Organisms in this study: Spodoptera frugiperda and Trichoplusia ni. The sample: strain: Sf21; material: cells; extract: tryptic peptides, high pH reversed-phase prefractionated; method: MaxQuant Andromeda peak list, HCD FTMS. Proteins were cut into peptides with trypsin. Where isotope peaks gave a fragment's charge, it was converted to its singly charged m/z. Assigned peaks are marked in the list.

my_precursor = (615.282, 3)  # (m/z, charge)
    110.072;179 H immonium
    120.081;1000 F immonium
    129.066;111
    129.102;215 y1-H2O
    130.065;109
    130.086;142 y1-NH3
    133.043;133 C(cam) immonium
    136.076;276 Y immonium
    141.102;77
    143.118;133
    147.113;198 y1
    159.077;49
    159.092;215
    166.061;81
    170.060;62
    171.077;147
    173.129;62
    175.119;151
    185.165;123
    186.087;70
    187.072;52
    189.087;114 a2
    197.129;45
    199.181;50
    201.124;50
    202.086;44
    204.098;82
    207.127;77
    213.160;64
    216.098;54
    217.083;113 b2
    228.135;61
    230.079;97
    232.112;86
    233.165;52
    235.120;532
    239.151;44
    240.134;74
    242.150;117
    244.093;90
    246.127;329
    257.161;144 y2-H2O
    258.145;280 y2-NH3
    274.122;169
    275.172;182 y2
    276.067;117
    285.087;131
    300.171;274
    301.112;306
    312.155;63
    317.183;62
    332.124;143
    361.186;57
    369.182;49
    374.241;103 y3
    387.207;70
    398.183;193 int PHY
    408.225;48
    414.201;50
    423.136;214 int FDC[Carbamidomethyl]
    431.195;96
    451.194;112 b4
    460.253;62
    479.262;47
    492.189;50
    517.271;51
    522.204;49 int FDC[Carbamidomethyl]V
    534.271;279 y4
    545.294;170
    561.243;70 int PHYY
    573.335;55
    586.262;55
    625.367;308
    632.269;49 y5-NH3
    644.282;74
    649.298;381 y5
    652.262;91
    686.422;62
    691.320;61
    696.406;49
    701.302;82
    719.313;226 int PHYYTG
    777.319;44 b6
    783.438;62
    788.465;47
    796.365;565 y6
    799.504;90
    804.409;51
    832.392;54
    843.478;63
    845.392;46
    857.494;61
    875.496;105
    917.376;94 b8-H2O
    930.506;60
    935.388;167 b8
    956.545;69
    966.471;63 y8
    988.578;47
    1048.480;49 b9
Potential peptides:
1) TDPHYYTGIFDC[Carbamidomethyl]VQK	99%
Modified residues: carbamidomethylation on C12 | Chemical formula: C83H118N20O26S | Share of listed intensity explained: 45% | Backbone bonds with an ion: 11 of 14 | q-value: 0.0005 | Precursor neutral mass: 1842.824 Da | Order taken from the database: T1-D2, P3-H4